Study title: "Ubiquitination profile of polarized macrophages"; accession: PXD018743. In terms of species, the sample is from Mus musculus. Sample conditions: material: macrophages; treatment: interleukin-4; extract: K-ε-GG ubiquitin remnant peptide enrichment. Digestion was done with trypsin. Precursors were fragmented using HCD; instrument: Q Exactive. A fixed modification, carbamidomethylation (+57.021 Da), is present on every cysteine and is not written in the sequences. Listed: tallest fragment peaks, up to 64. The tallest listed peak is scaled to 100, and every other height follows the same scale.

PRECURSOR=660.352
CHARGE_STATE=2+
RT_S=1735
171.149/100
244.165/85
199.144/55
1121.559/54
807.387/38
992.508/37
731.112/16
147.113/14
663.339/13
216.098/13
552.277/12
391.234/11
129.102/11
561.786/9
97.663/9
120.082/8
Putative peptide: VVESK[+114.0429]NSAFPK
Chance of being right: 99%
Modified residues: a diglycine remnant of ubiquitin on K5
Intensity explained: 83%
Bonds covered: 6 of 10
Protein: Prostaglandin reductase 1 (Ptgr1, Q91YR9)
Protein positions: 71-81
Protein's organism: Mus musculus
Measured neutral mass: 1318.689 Da
Order taken from the database: S4-K5, N6-A8
Ions assigned: 120.082 F immonium | 129.102 y1-H2O | 147.113 y1 | 171.149 a2 | 199.144 b2 | 244.165 y2 | 391.234 y3 | 552.277 y9-H2O(2+) | 663.339 y6 | 992.508 y8 | 1121.559 y9